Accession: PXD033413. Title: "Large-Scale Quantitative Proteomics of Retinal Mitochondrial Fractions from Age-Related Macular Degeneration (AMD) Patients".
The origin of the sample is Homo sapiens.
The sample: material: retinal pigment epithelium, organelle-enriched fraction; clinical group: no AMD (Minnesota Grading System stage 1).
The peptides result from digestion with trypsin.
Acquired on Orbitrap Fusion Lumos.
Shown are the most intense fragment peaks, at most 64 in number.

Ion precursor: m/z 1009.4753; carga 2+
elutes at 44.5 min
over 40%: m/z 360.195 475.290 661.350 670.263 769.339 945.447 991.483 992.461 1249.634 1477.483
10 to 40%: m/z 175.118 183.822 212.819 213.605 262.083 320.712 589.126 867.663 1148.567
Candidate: LDGSC(+57.02)HVTTASLDGETNLK
Conf.: 90%
Calculated monoisotopic mass: 2016.9422 Da
Precursor mass error: -3.1 ppm
Share of listed intensity explained: 43%
Bonds covered: 5 of 18
Neutral mass: 2016.936 Da
Residues the ladder does not order: L1-H6, T9-D13, G14-E15, T16-K19
Fragment ions:
475.290 → y4
661.350 → y6
670.263 → b6
769.339 → b7
1148.567 → y11
1249.634 → y12